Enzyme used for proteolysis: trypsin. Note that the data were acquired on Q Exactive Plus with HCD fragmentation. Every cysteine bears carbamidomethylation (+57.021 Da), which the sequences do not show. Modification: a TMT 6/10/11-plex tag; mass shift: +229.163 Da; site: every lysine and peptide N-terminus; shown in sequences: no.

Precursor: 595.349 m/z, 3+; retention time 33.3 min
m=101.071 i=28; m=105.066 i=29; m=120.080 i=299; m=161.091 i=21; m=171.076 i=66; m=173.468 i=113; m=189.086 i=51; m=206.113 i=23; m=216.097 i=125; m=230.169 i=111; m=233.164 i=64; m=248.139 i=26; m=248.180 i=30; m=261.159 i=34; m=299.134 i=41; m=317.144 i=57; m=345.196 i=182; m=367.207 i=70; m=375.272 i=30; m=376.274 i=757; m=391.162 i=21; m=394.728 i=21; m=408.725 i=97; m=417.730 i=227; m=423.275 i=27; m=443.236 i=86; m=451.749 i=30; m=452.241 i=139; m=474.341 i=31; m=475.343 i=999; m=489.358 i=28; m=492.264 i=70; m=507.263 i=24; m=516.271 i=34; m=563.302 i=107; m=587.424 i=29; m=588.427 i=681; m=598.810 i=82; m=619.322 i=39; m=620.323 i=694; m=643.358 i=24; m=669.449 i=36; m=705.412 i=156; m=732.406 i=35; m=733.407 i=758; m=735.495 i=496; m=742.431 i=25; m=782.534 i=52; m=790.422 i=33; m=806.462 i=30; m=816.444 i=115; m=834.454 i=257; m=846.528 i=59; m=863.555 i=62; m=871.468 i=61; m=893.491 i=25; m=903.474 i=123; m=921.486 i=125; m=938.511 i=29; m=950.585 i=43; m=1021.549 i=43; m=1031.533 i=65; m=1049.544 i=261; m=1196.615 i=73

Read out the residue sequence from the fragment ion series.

The 3+ precursor at m/z 595.349 corresponds to a neutral mass of 1783.025 Da.

The y-ion series, read from the C-terminus, with a start of 19.018 (water plus a proton):
y1 376.274: +357.256 = K(+229.16)
y2 475.343: +99.069 = V
y3 588.427: +113.084 = L/I
y4 735.495: +147.068 = F
y5 863.555: +128.060 = Q
y6 950.585: +87.030 = S
End of the y ladder to MH+: 833.45 = an unread stretch

With a proton (1.007) as the starting point, the b ladder from the N-terminus reads:
b1 345.196: +344.189 = maybe D, after taking off the terminal +229.16
b2 492.264: +147.068 = F
b3 563.302: +71.038 = A
b4 620.323: +57.021 = G
b5 733.407: +113.084 = L/I
b6 834.454: +101.047 = T
b7 921.486: +87.032 = S
b8 1049.544: +128.058 = Q
b9 1196.615: +147.071 = F
Gap between the last b ion and the whole peptide (MH+, less water): 569.41 = an unread stretch

That gives [344.189]FAGLTSQFLVK; these steps do not settle the rest. Each L may be isoleucine.

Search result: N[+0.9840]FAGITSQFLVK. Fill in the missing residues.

The gap of 344.189 is [+229.1629]-N[+0.9840], calculated 344.190.
Peptide mass: 1783.029 Da (calculated).

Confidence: very strong, 99%
Ions assigned: 376.274 = y1; 475.343 = y2; 588.427 = y3; 735.495 = y4; 863.555 = y5; 950.585 = y6; 345.196 = b1; 492.264 = b2; 563.302 = b3; 620.323 = b4; 733.407 = b5; 834.454 = b6; 921.486 = b7; 1049.544 = b8; 1196.615 = b9; 846.528 = y5-NH3; 816.444 = b6-H2O; 903.474 = b7-H2O; 1031.533 = b8-H2O; 705.412 = a5; 806.462 = a6; 893.491 = a7; 1021.549 = a8; 161.091 = internal TS-CO; 171.076 = internal TS-H2O; 189.086 = internal TS; 216.097 = internal SQ; 233.164 = internal FL-CO; 261.159 = internal FL; 299.134 = internal TSQ-H2O; 317.144 = internal TSQ; 101.071 = immonium Q; 120.080 = immonium F; 230.169 = tag ion